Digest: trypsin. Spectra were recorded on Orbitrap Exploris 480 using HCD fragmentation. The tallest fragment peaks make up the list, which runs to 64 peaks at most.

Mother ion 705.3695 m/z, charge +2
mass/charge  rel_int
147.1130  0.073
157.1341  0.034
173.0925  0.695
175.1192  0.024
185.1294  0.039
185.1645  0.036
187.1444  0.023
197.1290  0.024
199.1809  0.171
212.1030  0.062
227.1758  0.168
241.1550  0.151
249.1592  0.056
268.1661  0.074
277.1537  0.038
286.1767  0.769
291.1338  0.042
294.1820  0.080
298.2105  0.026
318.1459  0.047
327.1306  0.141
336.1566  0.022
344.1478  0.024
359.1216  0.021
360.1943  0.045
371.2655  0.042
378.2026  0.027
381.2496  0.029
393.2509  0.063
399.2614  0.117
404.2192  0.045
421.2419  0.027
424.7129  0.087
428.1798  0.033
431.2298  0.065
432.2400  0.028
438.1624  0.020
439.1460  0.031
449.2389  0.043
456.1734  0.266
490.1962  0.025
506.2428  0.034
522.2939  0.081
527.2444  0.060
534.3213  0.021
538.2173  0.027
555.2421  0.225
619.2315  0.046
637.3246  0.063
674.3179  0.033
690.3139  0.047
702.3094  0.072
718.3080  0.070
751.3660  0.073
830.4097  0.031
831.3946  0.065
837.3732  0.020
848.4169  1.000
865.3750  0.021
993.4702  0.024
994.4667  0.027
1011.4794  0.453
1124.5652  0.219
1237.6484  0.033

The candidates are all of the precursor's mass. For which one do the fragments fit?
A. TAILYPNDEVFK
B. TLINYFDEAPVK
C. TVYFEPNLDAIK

A
A count of matched b and y ions gives 15 for A, 1 for B and 1 for C.

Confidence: 99%
Explained peaks:
848.4169 y7
286.1767 b3
173.0925 b2
1011.4794 y8
456.1734 int. PNDE
555.2421 int. PNDEV
1124.5652 y9
199.1809 int. IL-CO
227.1758 int. IL
327.1306 int. PND
399.2614 b4
424.7129 y7^2
522.2939 y4
294.1820 y2
268.1661 b3-H2O
751.3660 y6
147.1130 y1
702.3094 int. PNDEVF
831.3946 y7-NH3
393.2509 y3
637.3246 y5
212.1030 int. PN
371.2655 a4
185.1294 int. AI
277.1537 y2-NH3
506.2428 y8^2
157.1341 int. AI-CO
1237.6484 y10
830.4097 y7-H2O
381.2496 b4-H2O
994.4667 y8-H2O 13C
298.2105 int. AIL
490.1962 int. YPND
344.1478 int. DEV
993.4702 y8-H2O
359.1216 int. NDE